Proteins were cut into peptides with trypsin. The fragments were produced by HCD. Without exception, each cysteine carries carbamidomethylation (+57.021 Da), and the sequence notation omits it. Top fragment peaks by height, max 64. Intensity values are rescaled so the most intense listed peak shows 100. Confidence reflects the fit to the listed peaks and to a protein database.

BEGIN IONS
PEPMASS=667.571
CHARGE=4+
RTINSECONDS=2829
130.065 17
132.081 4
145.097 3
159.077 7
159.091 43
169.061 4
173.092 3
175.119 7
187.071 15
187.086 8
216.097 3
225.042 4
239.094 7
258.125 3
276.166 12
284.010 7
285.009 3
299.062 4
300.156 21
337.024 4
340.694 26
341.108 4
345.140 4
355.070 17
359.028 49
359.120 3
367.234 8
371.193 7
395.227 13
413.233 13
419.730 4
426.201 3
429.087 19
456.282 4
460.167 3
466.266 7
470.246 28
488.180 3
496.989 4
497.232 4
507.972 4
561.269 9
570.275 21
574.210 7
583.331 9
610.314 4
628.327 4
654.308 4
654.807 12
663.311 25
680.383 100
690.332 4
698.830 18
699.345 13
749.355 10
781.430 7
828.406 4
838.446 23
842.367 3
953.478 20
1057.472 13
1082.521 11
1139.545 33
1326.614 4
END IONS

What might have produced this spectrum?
{"EGLLASGAEGGDLTAWGEDGTPLGHTR": "99%"}

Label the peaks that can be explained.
{"y(1)": 175.119, "y(2)": 276.166, "y(4)": 470.246, "y(5)": 583.331, "y(6)": 680.383, "y(6)(2+)": 340.694, "y(7)": 781.430, "y(8)": 838.446, "y(8)(2+)": 419.730, "y(9)": 953.478, "y(10)": 1082.521, "y(11)": 1139.545, "y(11)(2+)": 570.275, "y(12)(2+)": 663.311, "y(13)(2+)": 698.830, "y(14)(2+)": 749.355, "b(2)": 187.071, "b(3)": 300.156, "b(4)": 413.233, "b(7)": 628.327, "b(9)": 828.406, "b(12)": 1057.472, "y(11)-H2O(2+)": 561.269, "y(12)-H2O(2+)": 654.308, "y(12)-NH3(2+)": 654.807, "b(2)-H2O": 169.061, "b(4)-H2O": 395.227, "b(5)-H2O": 466.266, "b(7)-H2O": 610.314, "a(2)": 159.077, "internal-TA-CO": 145.097, "internal-TA": 173.092, "internal-ASG": 216.097, "internal-AW": 258.125, "internal-SGAE": 345.140, "internal-EGGD": 359.120, "internal-WGED": 488.180, "immonium W": 159.091}

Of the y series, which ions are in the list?
y1, y2, y4, y5, y6, y7, y8, y9, y10, y11, y12, y13 and y14.

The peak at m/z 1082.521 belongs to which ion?
It is y(10) at m/z 1082.521: the last 10 residues (EDGTPLGHTR), charge 1+.